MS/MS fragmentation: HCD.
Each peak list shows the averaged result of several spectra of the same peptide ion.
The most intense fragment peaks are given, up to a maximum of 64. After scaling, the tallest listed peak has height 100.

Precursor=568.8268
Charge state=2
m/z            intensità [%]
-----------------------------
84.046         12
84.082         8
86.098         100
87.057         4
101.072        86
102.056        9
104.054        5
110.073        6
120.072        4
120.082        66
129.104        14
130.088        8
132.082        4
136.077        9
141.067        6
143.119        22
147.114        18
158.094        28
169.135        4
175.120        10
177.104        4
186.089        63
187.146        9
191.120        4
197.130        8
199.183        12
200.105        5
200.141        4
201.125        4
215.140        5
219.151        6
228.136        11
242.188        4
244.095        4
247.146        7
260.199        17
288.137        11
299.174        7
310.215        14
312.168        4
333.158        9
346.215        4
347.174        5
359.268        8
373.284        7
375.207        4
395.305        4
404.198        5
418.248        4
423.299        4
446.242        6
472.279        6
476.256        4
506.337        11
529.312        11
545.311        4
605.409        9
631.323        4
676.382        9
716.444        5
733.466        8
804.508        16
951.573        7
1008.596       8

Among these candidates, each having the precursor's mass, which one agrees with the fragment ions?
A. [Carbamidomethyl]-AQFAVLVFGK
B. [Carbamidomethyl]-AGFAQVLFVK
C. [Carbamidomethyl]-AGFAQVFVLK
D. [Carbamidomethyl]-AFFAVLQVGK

[Carbamidomethyl]-AGFAQVFVLK (C).

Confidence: 0.99
Peaks accounted for:
mz,ion
147.11,y1
260.20,y2
359.27,y3
506.34,y4
605.41,y5
733.47,y6
804.51,y7
951.57,y8
1008.60,y9
186.09,b2
333.16,b3
404.20,b4
631.32,b6
129.10,y1-H2O
130.09,y1-NH3
242.19,y2-H2O
716.44,y6-NH3
101.07,a1
158.09,a2
200.11,int(AQ)
200.14,int(QV-CO)
219.15,int(VF-CO)
228.14,int(QV)
247.15,int(VF)
299.17,int(AQV)
346.22,int(VFV)
347.17,int(FAQ)
375.21,int(QVF)
446.24,int(FAQV)
84.05,immonium Q-NH3
84.08,immonium K-NH3
86.10,immonium L/I
120.08,immonium F